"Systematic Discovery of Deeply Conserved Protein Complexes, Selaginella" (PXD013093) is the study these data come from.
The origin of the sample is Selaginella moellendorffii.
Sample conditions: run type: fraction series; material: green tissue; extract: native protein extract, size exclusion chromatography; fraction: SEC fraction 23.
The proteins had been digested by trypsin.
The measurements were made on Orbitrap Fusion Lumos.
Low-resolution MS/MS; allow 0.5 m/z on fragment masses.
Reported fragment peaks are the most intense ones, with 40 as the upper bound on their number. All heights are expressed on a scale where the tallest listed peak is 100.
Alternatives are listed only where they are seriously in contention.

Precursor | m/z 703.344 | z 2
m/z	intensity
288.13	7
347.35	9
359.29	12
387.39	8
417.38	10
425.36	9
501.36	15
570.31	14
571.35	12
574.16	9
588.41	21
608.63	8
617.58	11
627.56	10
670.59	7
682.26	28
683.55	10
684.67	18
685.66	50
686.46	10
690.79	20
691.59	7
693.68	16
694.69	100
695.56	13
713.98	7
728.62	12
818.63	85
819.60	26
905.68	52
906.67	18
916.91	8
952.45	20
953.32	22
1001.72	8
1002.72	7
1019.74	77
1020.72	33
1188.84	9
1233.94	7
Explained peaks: 347.35 [y3 +EAK] | 818.63 [y8] | 905.68 [y9 +S] | 1019.74 [y10 +N] | 1233.94 [y12 +DV] | 288.13 [b3 +ATD] | 387.39 [b4 +V] | 501.36 [b5 +N] | 588.41 [b6 +S] | 685.66 [b7 +P] | 1188.84 [b12] | 1001.72 [y10-18] | 608.63 [y12-18^2] | 570.31 [b6-18] | 359.29 [a4] | 617.58 [y12^2 or y6-17] | 694.69 [p-18^2] | 686.46 [b7 iso1] | 819.60 [y8 iso1] | 906.67 [y9 iso1] | 1020.72 [y10 iso1]
Proposed peptide: ATDVNSPSSSLEAK
P(correct): 0.99
Modifications: none
Chemical formula: C57H96N16O25
Calculated mass: 1404.6733 Da
Matched intensity: 70%
Bond coverage: 8 of 13
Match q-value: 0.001
Protein: Plastid lipid-associated protein/fibrillin conserved domain-containing protein (SELMODRAFT_150245, D8RV95)
Cleavage: one end was not made by the enzyme
Order not shown by the fragments: A1-T2, S8-L11, A13-K14